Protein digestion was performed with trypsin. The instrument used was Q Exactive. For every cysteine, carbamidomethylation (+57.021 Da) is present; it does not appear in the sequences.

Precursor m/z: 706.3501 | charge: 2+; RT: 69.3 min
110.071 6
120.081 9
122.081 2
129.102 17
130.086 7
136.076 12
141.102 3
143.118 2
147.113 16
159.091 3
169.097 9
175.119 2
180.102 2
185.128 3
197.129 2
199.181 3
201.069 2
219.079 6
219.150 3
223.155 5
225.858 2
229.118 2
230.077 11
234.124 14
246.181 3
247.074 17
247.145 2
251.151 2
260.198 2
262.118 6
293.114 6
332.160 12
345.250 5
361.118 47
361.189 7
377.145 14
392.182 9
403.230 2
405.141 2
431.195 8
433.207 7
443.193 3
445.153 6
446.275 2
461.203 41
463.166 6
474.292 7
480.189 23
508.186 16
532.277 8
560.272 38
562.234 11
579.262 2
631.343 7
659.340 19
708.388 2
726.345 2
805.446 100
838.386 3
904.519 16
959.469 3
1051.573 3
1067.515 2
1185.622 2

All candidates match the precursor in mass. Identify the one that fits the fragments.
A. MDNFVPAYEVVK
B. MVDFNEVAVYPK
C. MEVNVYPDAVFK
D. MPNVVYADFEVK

A, peptide MDNFVPAYEVVK.

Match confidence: firm, 99%
Matched peaks: {"y7": 805.45, "b3": 361.12, "internal PAYE": 461.20, "internal PAYEV": 560.27, "a4": 480.19, "internal PAYEVV": 659.34, "y1-H2O": 129.10, "b2": 247.07, "y1": 147.11, "b4": 508.19, "y8": 904.52, "internal NF-CO": 234.12, "internal DNF": 377.15, "imm Y": 136.08, "internal PAY": 332.16, "internal DN": 230.08, "imm F": 120.08, "internal YEV": 392.18, "internal PA": 169.10, "internal NFV": 361.19, "y4": 474.29, "y1-NH3": 130.09, "internal NF": 262.12, "internal YE": 293.11, "a2": 219.08, "y3": 345.25, "internal PA-CO": 141.10, "y2": 246.18, "y9": 1051.57, "internal FV-CO": 219.15, "internal FV": 247.15, "internal VP": 197.13, "internal EV": 229.12, "y7++": 403.23, "y6": 708.39}